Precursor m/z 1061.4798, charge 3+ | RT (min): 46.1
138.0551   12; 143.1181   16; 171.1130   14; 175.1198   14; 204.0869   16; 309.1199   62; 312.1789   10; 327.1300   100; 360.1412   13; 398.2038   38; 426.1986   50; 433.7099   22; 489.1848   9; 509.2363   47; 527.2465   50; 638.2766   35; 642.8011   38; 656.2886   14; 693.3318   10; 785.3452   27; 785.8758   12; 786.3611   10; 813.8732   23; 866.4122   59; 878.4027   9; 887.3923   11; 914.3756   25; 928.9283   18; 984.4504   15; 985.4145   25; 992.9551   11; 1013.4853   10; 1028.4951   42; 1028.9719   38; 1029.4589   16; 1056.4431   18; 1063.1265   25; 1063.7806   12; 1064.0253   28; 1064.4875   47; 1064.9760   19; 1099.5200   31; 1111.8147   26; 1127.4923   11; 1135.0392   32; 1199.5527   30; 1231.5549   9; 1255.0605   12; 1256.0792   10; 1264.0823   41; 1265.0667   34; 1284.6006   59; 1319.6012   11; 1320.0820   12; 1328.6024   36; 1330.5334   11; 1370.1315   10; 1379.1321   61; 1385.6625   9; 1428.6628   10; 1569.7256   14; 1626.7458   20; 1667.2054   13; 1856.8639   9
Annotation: 175.1198 y1; 312.1789 y2; 866.4122 y7; 433.7099 y7++; 1013.4853 y8; 1284.6006 y11; 642.8011 y11++; 1385.6625 y12; 693.3318 y12++; 1569.7256 y14; 1626.7458 y15; 813.8732 y15++; 878.4027 y16++; 1856.8639 y17; 928.9283 y17++; 992.9551 y18++; 1099.5200 y21++; 1135.0392 y22++; 1199.5527 y23++; 1264.0823 y24++; 1328.6024 y25++; 1379.1321 y26++; 1428.6628 y27++; 327.1300 b3; 426.1986 b4; 527.2465 b5; 656.2886 b6; 785.3452 b7; 914.3756 b8; 985.4145 b9; 1056.4431 b10; 1127.4923 b11; 984.4504 y18-NH3++; 1255.0605 y24-H2O++; 1319.6012 y25-H2O++; 1320.0820 y25-NH3++; 1370.1315 y26-H2O++; 309.1199 b3-H2O; 509.2363 b5-H2O; 638.2766 b6-H2O; 398.2038 a4; 360.1412 TEE internal; 489.1848 TEEE internal
Peptide: (pyro)-QSQVTEEEAAAAQTEGPSTPSSFPAQEEHR
Certainty: secure
Lower-ranked matches: none close
Modifications: cyclisation to pyroglutamate on the N-terminus | Chemical formula: C132H200N38O54 | Monoisotopic mass: 3181.4072 Da | Share of listed intensity explained: 73% | Backbone bonds with an ion: 20 of 29 | Taxon: Mus musculus | Precursor neutral mass: 3181.418 Da

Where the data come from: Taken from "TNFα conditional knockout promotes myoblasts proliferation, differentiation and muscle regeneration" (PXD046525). Sample organism: Mus musculus. The sample: material: primary myoblasts; genotype: floxed control (Tnf flox); time: 2 days differentiation; extract: cytoplasmic protein fraction. Digestion was done with trypsin. Instrument: Orbitrap Exploris 480; fragmentation: HCD.